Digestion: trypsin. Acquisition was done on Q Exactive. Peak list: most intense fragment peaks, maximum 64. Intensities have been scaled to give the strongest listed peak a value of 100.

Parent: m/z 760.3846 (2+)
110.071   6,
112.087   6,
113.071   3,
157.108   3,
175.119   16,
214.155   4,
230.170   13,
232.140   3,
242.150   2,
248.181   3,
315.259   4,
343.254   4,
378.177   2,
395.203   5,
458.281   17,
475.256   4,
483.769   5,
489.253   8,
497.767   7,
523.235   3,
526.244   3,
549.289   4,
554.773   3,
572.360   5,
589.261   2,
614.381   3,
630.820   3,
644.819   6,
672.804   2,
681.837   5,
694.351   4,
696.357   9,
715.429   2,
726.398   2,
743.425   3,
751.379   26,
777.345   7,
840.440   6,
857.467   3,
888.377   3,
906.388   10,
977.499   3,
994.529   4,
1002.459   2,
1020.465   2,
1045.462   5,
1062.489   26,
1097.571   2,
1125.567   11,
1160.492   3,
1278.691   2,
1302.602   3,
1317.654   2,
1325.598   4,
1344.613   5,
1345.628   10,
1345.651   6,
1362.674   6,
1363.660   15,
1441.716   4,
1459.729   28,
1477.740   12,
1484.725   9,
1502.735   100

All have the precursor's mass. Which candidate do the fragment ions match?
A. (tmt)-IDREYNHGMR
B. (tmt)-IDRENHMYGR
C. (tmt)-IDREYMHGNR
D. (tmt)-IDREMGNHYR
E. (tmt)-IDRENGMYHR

Option B.

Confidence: 0.99
Fragment ions: 1062.489 is y8, 751.379 is prec-18^2, 458.281 is b2, 175.119 is y1, 230.170 is tag ion, 1125.567 is b7, 906.388 is y7, 489.253 is b6-17^2, 497.767 is b6^2, 777.345 is y6, 110.071 is imm. H, 840.440 is b5-17, 644.819 is b8^2, 112.087 is imm. R-17, 1345.651 is b9, 1045.462 is y8-17, 395.203 is y3, 343.254 is b1, 994.529 is b6, 315.259 is a1, 523.235 is y8-17^2, 554.773 is b7-17^2, 232.140 is y2, 526.244 is y4, 157.108 is y1-18, 1160.492 is y9-17, 857.467 is b5, 888.377 is y7-18, 614.381 is b3, 743.425 is b4, 977.499 is b6-17, 378.177 is y3-17, 715.429 is a4, 1317.654 is a9, 1097.571 is a7, 589.261 is y9^2, 726.398 is b4-17